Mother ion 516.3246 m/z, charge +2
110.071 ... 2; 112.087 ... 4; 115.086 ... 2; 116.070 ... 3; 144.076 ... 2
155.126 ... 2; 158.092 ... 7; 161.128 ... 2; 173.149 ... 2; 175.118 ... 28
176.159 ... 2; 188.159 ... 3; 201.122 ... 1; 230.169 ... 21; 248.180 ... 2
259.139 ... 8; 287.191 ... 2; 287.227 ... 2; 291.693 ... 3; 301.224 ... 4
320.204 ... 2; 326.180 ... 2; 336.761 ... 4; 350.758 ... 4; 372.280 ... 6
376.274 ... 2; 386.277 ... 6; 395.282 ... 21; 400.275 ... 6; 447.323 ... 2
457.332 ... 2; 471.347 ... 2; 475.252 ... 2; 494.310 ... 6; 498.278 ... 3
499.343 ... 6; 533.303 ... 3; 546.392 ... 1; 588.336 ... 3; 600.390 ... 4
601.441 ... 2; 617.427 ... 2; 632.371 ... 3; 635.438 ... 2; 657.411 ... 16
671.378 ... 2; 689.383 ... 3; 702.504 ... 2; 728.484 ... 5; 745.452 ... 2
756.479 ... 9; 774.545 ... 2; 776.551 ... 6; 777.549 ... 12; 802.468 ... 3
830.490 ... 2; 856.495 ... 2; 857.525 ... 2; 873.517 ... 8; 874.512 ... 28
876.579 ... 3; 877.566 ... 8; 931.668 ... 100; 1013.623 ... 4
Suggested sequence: (tmt)-GLVTGVTR
Match probability: 0.99
Modified residues: a TMT 6/10/11-plex tag on the N-terminus | Elemental formula: C42[13C]4H83N12[15N]O13 | Calculated monoisotopic mass: 1030.6338 Da | Intensity explained: 32% | Cleavages seen: 7 of 7 | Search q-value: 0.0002 | Source protein: Tudor domain-containing protein (NEMVEDRAFT_v1g245679, A7SJJ0) | Residues whose order the peaks leave open: none
Peak identities: 112.087 -> R-17 immonium | 158.092 -> y1-17 | 175.118 -> y1 | 230.169 -> intact tag | 259.139 -> y2-17 | 287.191 -> b1 | 372.280 -> a2 | 400.275 -> b2 | 471.347 -> a3 | 499.343 -> b3 | 533.303 -> y5 | 600.390 -> b4 | 632.371 -> y6 | 657.411 -> b5 | 728.484 -> a6 | 745.452 -> y7 | 756.479 -> b6 | 857.525 -> b7

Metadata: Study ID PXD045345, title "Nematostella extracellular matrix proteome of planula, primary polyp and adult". The sample was prepared from Nematostella vectensis. Conditions of this sample: material: decellularized mesoglea (extracellular matrix). Proteolysis: trypsin. Run on Q Exactive.